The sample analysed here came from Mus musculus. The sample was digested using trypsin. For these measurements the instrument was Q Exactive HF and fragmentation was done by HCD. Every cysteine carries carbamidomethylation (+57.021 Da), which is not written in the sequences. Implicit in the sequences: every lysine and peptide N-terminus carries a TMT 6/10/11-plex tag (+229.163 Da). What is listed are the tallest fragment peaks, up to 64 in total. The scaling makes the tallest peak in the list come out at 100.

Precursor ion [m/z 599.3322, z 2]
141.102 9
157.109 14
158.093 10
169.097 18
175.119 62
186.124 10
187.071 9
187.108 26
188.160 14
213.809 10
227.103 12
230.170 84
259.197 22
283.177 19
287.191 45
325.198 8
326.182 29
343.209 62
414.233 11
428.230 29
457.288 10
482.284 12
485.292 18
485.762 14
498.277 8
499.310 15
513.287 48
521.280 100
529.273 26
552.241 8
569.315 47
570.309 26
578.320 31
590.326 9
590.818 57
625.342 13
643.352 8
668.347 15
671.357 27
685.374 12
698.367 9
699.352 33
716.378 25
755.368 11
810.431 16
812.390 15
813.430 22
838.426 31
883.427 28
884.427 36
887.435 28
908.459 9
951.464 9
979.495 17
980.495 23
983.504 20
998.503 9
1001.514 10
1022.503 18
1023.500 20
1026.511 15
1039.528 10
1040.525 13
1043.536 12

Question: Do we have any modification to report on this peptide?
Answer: The answer is no.

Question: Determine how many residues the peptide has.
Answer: 9 residues in total.

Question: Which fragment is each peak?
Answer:
y1 +R	175.119
y3 +PA	343.209
y4 +R	499.310
y6 +GE	685.374
b1 +G	287.191
b3 +PE	513.287
b4 +G	570.309
b5 +E	699.352
b6++ +R	428.230
y1-H2O	157.109
y1-NH3	158.093
y3-H2O	325.198
y3-NH3	326.182
y4-NH3	482.284
y6-NH3	668.347
b6-NH3	838.426
a1	259.197
a3	485.292
a5	671.357
prec-H2O++	590.326
prec-NH3++	590.818
tag ion	230.170

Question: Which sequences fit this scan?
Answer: GPEGERPAR
Probability correct: 99%
Other candidates: n/a